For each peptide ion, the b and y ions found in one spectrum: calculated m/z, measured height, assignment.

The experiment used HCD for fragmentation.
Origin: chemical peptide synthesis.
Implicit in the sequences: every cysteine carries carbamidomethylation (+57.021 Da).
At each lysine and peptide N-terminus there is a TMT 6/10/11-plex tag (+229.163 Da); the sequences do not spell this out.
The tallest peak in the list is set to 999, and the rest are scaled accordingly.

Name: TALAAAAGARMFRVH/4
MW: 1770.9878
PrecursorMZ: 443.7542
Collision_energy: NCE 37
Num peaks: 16
156.08 490 y1
255.15 40 y2
331.22 230 b1
402.26 999 b2
411.25 20 y3
458.75 10 y7^2+
487.26 200 y8^2+
515.34 829 b3
522.78 420 y9^2+
558.30 500 y10^2+
586.38 500 b4
593.82 390 y11^2+
629.34 190 y12^2+
657.41 120 b5
689.36 40 y5
728.45 10 b6

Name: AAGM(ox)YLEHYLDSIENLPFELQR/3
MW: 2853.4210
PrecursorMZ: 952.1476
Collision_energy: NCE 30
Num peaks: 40
175.12 110 y1
301.21 40 b1
303.18 50 y2
372.24 30 b2
416.26 130 y3
429.27 20 b3
545.30 60 y4
559.78 759 b8^2+
576.30 100 b4
641.31 490 b9^2+
692.37 40 y5
697.85 260 b10^2+
739.36 170 b5
755.37 490 b11^2+
789.43 999 y6
798.88 240 b12^2+
852.45 140 b6
855.42 60 b13^2+
902.51 190 y7
919.95 200 b14^2+
937.48 120 y15^2+
976.97 230 b15^2+
981.49 529 b7
1002.00 130 y16^2+
1016.55 390 y8
1033.51 260 b16^2+
1118.55 80 b8
1145.59 569 y9
1155.57 20 b18^2+
1220.09 20 b19^2+
1258.68 200 y10
1276.63 10 b20^2+
1277.62 10 y21^2+
1281.61 20 b9
1340.66 20 b21^2+
1345.71 420 y11
1460.74 450 y12
1573.82 390 y13
1736.89 210 y14
1873.94 30 y15

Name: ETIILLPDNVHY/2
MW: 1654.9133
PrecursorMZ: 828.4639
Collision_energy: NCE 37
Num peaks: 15
319.14 739 y2
359.21 120 b1
418.21 40 y3
460.26 230 b2
532.25 30 y4
573.34 519 b3
686.43 809 b4
737.93 20 b11^2+
744.33 100 y6
799.51 999 b5
857.42 10 y7
912.60 639 b6
1124.68 40 b8
1238.72 70 b9
1337.79 50 b10

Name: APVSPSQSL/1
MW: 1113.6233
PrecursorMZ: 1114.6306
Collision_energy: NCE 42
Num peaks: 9
132.10 50 y1
219.13 40 y2
301.21 999 b1
347.19 20 y3
398.26 350 b2
497.33 210 b3
531.28 40 y5
584.36 110 b4
768.45 10 b6

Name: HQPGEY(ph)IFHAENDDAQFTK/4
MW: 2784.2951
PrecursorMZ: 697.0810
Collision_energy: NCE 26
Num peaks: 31
239.17 40 y2^2+
248.15 20 b2^2+
312.70 100 y3^2+
325.18 30 b4^2+
367.23 60 b1
376.28 480 y1
376.73 60 y4^2+
389.71 50 b5^2+
477.32 999 y2
495.29 110 b2
511.22 50 b6^2+
540.25 30 b11^3+
567.76 30 b7^2+
578.26 30 b12^3+
616.60 50 b13^3+
624.39 769 y3
641.30 20 b8^2+
654.95 709 b14^3+
678.62 619 b15^3+
709.83 110 b9^2+
721.31 230 b16^3+
745.34 30 b10^2+
752.45 110 y4
770.33 60 b17^3+
804.02 20 b18^3+
809.87 50 b11^2+
866.89 70 b12^2+
924.40 60 b13^2+
981.91 490 b14^2+
1017.43 470 b15^2+
1081.46 460 b16^2+

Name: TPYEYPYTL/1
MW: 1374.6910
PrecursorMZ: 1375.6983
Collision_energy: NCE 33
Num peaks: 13
233.15 30 y2
331.22 579 b1
396.21 20 y3
428.27 10 b2
493.27 150 y4
591.33 180 b3
656.33 70 y5
720.38 999 b4
883.44 509 b5
980.49 40 b6
1045.49 40 y8
1143.56 50 b7
1244.60 30 b8

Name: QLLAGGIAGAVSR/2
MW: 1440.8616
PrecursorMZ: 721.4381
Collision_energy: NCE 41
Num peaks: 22
175.12 370 y1
262.15 90 y2
358.23 999 b1
361.22 40 y3
432.26 40 y4
471.31 519 b2
489.28 80 y5
560.32 90 y6
584.40 340 b3
655.43 160 b4
673.40 30 y7
712.46 110 b5
730.42 60 y8
769.48 549 b6
787.44 210 y9
858.48 310 y10
882.56 120 b7
953.60 60 b8
971.56 260 y11
1010.62 100 b9
1081.66 50 b10
1084.65 230 y12

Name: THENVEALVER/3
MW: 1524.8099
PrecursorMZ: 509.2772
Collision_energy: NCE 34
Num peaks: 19
175.12 110 y1
234.64 100 b2^2+
299.16 250 b3^2+
304.16 40 y2
331.22 40 b1
356.18 999 b4^2+
403.23 110 y3
405.72 190 b5^2+
468.28 210 b2
470.24 130 b6^2+
505.76 90 b7^2+
516.31 130 y4
587.35 300 y5
597.32 80 b3
711.36 60 b4
716.39 280 y6
810.43 10 b5
815.46 60 y7
929.51 40 y8